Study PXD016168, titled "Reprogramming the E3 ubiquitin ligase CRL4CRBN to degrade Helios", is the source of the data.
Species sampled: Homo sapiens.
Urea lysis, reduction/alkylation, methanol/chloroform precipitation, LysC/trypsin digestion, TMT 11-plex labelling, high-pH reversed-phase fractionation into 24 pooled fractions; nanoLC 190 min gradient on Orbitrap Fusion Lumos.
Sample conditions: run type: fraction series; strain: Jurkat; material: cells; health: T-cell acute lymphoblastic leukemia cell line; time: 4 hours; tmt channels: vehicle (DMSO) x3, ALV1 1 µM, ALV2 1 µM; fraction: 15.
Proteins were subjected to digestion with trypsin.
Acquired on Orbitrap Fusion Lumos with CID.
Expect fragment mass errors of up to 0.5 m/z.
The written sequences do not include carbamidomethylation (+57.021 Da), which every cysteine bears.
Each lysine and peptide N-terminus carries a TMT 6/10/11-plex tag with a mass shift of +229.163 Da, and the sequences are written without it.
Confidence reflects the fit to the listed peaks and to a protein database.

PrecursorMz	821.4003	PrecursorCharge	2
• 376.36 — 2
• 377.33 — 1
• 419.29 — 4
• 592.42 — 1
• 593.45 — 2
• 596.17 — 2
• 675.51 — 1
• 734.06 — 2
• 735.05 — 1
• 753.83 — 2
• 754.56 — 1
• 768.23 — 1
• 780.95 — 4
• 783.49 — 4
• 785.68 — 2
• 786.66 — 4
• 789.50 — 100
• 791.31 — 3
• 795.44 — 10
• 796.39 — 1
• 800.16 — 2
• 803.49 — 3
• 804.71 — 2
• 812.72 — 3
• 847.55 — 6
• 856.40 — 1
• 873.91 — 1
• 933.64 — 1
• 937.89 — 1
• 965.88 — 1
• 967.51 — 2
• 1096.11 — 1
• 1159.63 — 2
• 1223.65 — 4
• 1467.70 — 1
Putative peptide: AM[+15.9949]NLGDFNDIMR
Estimated confidence: 90%
Runners-up: none
Share of listed intensity explained: 13%
Bond coverage: 2 of 11
Protein: Trinucleotide repeat-containing gene 6B protein (TNRC6B, Q9UPQ9)
Location: 1101-1112
Order taken from the database: A1-D6, F7-D9, I10-R12
Peak assignments:
419.29: y3
795.44: y6
796.39: y6 isotope
847.55: b6
1223.65: b9